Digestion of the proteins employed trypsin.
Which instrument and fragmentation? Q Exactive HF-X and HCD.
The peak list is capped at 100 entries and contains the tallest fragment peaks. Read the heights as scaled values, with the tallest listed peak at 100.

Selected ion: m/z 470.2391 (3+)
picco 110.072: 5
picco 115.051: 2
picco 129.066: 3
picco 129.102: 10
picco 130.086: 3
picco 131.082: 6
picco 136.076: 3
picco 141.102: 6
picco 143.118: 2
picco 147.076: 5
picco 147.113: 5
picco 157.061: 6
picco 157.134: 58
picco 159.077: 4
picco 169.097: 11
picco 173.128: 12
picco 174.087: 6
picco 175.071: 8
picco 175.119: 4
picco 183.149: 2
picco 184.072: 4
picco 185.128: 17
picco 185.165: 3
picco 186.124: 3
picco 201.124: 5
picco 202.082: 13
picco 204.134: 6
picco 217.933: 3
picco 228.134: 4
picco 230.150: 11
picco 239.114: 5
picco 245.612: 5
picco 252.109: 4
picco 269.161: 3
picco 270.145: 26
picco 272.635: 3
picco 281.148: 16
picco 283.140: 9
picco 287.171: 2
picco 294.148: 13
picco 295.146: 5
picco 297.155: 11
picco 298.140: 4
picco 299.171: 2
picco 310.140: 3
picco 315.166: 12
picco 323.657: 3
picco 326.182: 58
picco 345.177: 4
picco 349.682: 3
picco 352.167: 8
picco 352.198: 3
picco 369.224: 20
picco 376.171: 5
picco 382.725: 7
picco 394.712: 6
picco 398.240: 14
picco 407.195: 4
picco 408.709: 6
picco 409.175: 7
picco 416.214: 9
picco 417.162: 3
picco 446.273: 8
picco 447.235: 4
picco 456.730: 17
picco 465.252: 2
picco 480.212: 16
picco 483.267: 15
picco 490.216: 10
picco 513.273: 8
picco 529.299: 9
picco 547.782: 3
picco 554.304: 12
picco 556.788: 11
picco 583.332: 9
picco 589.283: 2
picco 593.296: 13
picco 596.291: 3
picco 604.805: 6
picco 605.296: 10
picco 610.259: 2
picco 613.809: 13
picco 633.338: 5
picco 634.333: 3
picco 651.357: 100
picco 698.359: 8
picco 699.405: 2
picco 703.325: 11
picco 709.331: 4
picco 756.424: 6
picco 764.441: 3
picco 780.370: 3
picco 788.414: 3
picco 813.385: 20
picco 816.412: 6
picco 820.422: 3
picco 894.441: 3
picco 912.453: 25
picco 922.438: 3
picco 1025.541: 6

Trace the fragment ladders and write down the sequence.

Precursor record: m/z 470.2391 | charge 3+ | neutral mass 1407.695 Da.

y ladder from the C-terminus, baseline water + proton = 19.018:
y1 147.113: +128.095 = K
y2 294.148: +147.035 = M(+15.99)
y3 409.175: +115.027 = D
y4 480.212: +71.037 = A
y5 593.296: +113.084 = L/I
y 820.422: +227.126 = a mass that would fit A + R, or L/I + N, or Q + V
MH+ - last y ion: 588.28 = an unread stretch

b series, N-terminal end first, starting from the mass of a proton (1.007):
b2 239.114: +238.107 = a mass that would fit H + T
b3 376.171: +137.057 = H
b4 490.216: +114.045 = N
b5 589.283: +99.067 = V
b 703.325: +114.042 = a mass that would fit N, or G + G
b 816.412: +113.087 = L/I

Partial sequence: <238.107>HNV<114.042>LLADM(+15.99)K. L is written for L/I.

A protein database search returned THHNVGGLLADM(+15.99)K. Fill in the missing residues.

TH weighs 238.107, for the gap of 238.107.
GG weighs 114.043, for the gap of 114.042.
Calculated mass 1407.693 Da; observed 1407.695 Da.

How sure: near certain
Explained peaks: 110.07 is immonium H, 129.10 is y1-H2O, 130.09 is y1-NH3, 147.11 is y1, 228.13 is int. GGL, 230.15 is y2-CH4SO, 239.11 is b2, 245.61 is b4²⁺, 294.15 is y2, 295.15 is b5²⁺, 297.16 is y5²⁺, 323.66 is b6²⁺, 345.18 is y6-NH3²⁺, 352.17 is b7²⁺, 376.17 is b3, 408.71 is b8²⁺, 409.18 is y3, 416.21 is y4-CH4SO, 465.25 is b9²⁺, 480.21 is y4, 490.22 is b4, 529.30 is y5-CH4SO, 589.28 is b5, 593.30 is y5, 699.41 is y7-CH4SO, 703.33 is b7, 756.42 is y8-CH4SO, 788.41 is a8, 816.41 is b8, 820.42 is y8
Apparently also in the isolation window: SSLPANPPR, charge 2, m/z 469.76; its peaks: 175.07 is b2, 175.12 is y1, 369.22 is y3, 483.27 is y4, 554.30 is y5, 651.36 is y6, 764.44 is y7